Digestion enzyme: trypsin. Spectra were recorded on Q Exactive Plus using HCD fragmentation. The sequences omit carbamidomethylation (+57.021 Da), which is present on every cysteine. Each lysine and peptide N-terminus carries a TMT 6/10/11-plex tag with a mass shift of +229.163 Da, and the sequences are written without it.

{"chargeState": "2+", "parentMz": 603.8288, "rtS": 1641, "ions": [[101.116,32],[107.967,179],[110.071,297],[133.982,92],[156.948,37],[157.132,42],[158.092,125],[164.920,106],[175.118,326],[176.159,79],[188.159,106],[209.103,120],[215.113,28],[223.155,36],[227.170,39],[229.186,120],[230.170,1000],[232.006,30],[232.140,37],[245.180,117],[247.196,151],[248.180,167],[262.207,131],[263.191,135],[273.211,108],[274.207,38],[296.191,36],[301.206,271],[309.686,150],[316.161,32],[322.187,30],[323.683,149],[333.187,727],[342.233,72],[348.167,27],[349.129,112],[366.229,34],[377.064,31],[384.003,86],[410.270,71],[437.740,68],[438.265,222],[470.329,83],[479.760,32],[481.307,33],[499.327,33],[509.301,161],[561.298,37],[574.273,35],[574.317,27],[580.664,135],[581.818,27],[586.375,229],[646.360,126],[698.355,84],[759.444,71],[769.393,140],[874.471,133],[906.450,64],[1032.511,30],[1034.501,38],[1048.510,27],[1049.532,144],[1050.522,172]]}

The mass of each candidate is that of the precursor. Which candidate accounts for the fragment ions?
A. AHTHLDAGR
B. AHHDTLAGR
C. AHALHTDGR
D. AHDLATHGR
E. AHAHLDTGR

Selected: E, AHAHLDTGR.

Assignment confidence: 99%
What each peak is:
110.071	immonium H
158.092	y1-NH3
175.118	y1
209.103	internal-HA
215.113	y2-NH3
230.170	tag ion
232.140	y2
273.211	a1
301.206	b1
316.161	y3-NH3
322.187	internal-AHL
323.683	b4++
333.187	y3
410.270	a2
437.740	b6++
438.265	b2
481.307	a3
509.301	b3
561.298	y5
646.360	b4
698.355	y6
759.444	b5
769.393	y7
874.471	b6
906.450	y8